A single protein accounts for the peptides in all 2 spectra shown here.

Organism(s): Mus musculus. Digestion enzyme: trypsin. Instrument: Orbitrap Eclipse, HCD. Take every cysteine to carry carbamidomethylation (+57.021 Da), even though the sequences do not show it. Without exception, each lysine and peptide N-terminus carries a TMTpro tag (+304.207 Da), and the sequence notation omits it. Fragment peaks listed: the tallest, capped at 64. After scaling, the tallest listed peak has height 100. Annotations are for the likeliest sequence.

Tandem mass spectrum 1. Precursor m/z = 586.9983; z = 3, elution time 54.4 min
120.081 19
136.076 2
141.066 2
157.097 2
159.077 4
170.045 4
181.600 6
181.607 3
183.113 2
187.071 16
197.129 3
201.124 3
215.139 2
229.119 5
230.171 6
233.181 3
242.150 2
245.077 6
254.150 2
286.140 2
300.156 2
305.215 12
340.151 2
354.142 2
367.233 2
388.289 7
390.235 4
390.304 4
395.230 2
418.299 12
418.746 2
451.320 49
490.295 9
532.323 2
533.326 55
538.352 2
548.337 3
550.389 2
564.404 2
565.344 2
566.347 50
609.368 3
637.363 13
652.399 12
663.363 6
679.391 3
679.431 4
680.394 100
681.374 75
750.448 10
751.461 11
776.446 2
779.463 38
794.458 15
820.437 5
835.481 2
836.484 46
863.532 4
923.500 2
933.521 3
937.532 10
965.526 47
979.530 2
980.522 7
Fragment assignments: b3 (680.39) | y3 (681.37) | b2 (533.33) | y2 (566.35) | y1 (451.32) | b6 (965.53) | b5 (836.48) | b4 (779.46) | imm(F) (120.08) | int(GE) (187.07) | y4 (794.46) | b1 (418.30) | intact tag (305.22) | a3 (652.40) | a6 (937.53) | y6 (980.52) | y3-H2O (663.36) | int(LN[+0.9840]) (229.12) | int(GE-CO) (159.08) | a1 (390.30) | y2-H2O (548.34) | int(LN[+0.9840]-CO) (201.12) | int(GEL) (300.16) | int(VG) (157.10) | y5 (923.50) | int(VGE) (286.14) | y4-H2O (776.45)
Putative IDs: {"IDFVGELN[+0.9840]DK": 0.99}

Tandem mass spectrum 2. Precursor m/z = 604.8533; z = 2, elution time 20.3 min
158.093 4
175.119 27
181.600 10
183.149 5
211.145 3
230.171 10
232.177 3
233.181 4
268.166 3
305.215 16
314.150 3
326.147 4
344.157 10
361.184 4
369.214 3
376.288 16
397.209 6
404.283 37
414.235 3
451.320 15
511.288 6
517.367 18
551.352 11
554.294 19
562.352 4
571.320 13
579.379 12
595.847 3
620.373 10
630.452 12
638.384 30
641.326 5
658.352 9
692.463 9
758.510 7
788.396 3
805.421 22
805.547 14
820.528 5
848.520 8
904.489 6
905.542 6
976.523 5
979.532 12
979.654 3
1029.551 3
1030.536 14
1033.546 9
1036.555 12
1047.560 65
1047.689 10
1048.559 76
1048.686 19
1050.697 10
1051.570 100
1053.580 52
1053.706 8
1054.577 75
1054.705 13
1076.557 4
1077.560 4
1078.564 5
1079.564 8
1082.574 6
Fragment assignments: b1 (404.28) | b3 (638.38) | y1 (175.12) | y7 (805.42) | y5-NH3 (554.29) | a1 (376.29) | intact tag (305.22) | y5 (571.32) | b2 (551.35) | y3-NH3 (344.16) | b3-H2O (620.37) | y6 (658.35) | b5 (848.52) | b6 (905.54) | int(PIGE) (397.21) | y6-NH3 (641.33) | a5 (820.53) | y1-NH3 (158.09) | y3 (361.18) | y7-NH3 (788.40) | precursor-H2O++ (595.85) | int(PIG) (268.17)
Putative IDs: {"VFSPIGER": 0.99}

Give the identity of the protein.
Puromycin-sensitive aminopeptidase (Npepps, Q11011).

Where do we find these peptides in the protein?
IDFVGELNDK (147-156), VFSPIGER (683-690).

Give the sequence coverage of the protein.
18 of 920 residues; coverage 2%.